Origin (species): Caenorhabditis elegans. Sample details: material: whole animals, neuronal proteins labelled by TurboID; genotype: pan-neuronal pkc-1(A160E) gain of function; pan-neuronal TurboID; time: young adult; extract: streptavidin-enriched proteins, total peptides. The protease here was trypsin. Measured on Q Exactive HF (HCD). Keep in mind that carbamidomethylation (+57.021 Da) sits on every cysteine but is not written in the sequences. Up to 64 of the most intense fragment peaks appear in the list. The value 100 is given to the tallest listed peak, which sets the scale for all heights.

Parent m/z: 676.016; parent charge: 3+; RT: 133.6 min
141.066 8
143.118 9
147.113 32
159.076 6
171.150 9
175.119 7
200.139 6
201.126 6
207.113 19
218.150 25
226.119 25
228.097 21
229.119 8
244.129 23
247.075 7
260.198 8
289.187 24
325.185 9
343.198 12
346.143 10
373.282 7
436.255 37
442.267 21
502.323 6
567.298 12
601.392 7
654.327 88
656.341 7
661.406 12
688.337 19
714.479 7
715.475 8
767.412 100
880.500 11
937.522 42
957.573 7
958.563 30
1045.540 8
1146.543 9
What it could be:
* DKVVMDVGSGTGILSMFAAK (confidence 0.99)
Calculated mass: 2025.0275 Da
Explained intensity: 75%
Bond coverage: 13 of 19
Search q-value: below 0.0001
Taxon: Caenorhabditis elegans
Explained peaks:
767.41  y7
654.33  y6
937.52  y9
436.26  y4
147.11  y1
226.12  b2-H2O
218.15  y2
289.19  y3
244.13  b2
442.27  b4
688.34  b6
343.20  b3
567.30  y5
880.50  y8
346.14  internal-VMD
1146.54  b12
325.19  b3-H2O
141.07  internal-GT-H2O
247.08  internal-MD
159.08  internal-GT
200.14  y2-H2O
201.13  y2-NH3